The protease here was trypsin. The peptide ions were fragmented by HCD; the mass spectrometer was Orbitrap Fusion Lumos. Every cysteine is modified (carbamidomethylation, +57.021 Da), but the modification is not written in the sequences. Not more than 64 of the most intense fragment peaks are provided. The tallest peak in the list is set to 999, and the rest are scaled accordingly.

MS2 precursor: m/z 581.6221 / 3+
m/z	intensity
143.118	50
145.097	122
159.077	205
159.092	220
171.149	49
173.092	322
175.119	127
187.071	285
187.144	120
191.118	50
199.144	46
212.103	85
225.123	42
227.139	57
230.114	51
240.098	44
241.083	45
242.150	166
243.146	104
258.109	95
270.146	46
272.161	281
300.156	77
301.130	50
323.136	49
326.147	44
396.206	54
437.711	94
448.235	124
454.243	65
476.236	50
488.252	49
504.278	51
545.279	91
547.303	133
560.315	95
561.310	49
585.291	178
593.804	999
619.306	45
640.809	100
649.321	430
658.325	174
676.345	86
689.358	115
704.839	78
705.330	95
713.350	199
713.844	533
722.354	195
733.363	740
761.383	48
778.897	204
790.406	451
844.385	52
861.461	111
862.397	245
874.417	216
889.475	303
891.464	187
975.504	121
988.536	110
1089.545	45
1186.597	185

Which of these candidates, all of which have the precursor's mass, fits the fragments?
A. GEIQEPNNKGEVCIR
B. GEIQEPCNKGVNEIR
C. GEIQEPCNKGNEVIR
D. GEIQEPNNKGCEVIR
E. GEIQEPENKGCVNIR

Answer A: GEIQEPNNKGEVCIR. Per candidate, the matched b and y ions number 17 for A, 10 for B, 10 for C, 15 for D and 10 for E.

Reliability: 0.99
Annotated peaks: 593.80 is y(10) 2+, 733.36 is y(6), 713.84 is y(12)-NH3 2+, 649.32 is y(11)-H2O 2+, 187.07 is b(2), 272.16 is a(3), 159.08 is a(2), 778.90 is y(13) 2+, 713.35 is y(12)-H2O 2+, 722.35 is y(12) 2+, 1186.60 is y(10), 585.29 is y(10)-NH3 2+, 658.33 is y(11) 2+, 242.15 is IQ internal, 547.30 is y(4), 175.12 is y(1), 448.24 is y(3), 975.50 is y(8), 861.46 is y(7), 243.15 is NK internal, 258.11 is QE internal, 545.28 is y(9) 2+, 676.35 is y(5), 212.10 is PN internal, 300.16 is b(3), 454.24 is PNNK internal, 230.11 is QE-CO internal, 488.25 is y(8) 2+, 1089.55 is y(9), 326.15 is PNN internal, 240.10 is QE-H2O internal
Probably co-isolated: TAVVTEQVTGR, 2+, precursor 580.82. Ions: 173.09 is b(2), 560.32 is y(5), 689.36 is y(6), 790.41 is y(7), 889.48 is y(8), 988.54 is y(9)